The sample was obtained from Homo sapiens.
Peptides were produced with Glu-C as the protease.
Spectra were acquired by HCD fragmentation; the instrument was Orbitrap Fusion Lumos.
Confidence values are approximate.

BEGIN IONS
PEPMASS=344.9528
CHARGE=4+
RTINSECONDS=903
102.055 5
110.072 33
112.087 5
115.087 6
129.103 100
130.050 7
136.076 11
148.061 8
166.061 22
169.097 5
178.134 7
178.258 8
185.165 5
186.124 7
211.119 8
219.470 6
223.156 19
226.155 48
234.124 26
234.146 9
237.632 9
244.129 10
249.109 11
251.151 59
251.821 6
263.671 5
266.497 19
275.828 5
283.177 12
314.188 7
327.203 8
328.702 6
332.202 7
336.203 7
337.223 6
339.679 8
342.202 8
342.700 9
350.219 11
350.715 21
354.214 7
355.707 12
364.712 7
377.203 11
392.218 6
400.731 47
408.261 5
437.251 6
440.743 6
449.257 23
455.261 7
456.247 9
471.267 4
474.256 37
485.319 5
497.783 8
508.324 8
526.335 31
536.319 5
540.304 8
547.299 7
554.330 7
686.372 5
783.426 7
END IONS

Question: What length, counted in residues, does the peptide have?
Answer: Residue count: 13.

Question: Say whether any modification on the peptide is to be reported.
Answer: The answer is no.

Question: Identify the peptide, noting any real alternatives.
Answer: VLHPGKATVPKTE
P(correct): 99%
Next best: nothing close

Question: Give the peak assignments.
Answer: y1 at 148.061 | y2 at 249.109 | y3 at 377.203 | y4 at 474.256 | y4^2 at 237.632 | y8^2 at 437.251 | b3 at 350.219 | y1-18 at 130.050 | y4-18 at 456.247 | a2 at 185.165 | imm(E) at 102.055 | imm(H) at 110.072

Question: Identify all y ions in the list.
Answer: y1, y2, y3, y4 and y8.

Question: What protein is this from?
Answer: Small ribosomal subunit protein eS24 (RPS24, P62847), residues 27 to 39.

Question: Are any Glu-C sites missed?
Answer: None present.

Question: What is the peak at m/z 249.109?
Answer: The annotation at m/z 249.109 is y2, which stands for the last 2 residues (TE), charge 1+.